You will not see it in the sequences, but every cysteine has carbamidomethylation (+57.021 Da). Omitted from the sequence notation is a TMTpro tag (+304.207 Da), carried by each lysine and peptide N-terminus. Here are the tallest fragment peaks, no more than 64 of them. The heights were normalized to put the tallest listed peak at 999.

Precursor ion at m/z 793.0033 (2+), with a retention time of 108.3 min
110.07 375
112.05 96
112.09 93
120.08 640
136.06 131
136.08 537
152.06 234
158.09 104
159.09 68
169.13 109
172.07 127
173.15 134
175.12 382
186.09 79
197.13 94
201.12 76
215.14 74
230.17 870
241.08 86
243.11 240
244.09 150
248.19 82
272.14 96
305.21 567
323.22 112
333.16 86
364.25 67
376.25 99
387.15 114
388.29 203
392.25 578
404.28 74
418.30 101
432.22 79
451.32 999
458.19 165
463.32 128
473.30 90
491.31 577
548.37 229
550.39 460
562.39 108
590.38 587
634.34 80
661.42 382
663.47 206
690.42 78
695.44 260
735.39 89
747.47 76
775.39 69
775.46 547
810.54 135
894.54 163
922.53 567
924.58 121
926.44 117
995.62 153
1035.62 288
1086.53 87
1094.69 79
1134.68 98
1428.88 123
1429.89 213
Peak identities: 451.32 -> y1; 550.39 -> y2; 663.47 -> y3; 810.54 -> y4; 924.58 -> y5; 995.62 -> y6; 1094.69 -> y7; 392.25 -> b1; 491.31 -> b2; 590.38 -> b3; 661.42 -> b4; 775.46 -> b5; 922.53 -> b6; 1035.62 -> b7; 1134.68 -> b8; 473.30 -> b2-18; 364.25 -> a1; 463.32 -> a2; 562.39 -> a3; 747.47 -> a5; 894.54 -> a6; 158.09 -> AN-28 internal; 186.09 -> AN internal; 333.16 -> ANF internal; 432.22 -> VANF internal; 120.08 -> imm. F; 305.21 -> tag ion
Leading candidate: SVVANFIVK [99%]
Modified residues: only the fixed ones; Molecular formula: C62[13C]14H127N13[15N]4O18; Calculated mass: 1583.9896 Da; Explained intensity: 56%; Bonds covered: 8 of 8; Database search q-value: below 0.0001; From protein: Sister chromatid cohesion protein PDS5 homolog A (PDS5A, Q29RF7); Residues: 797-805; Protein's organism: Homo sapiens; Neutral mass: 1583.992 Da; Order taken from the database: none

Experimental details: Source species: Homo sapiens. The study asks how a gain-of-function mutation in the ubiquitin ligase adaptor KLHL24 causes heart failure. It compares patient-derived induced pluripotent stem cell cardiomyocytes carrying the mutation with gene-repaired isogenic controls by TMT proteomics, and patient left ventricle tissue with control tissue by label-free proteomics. For digestion, trypsin was used. Instrument: Orbitrap Exploris 480; fragmentation: HCD.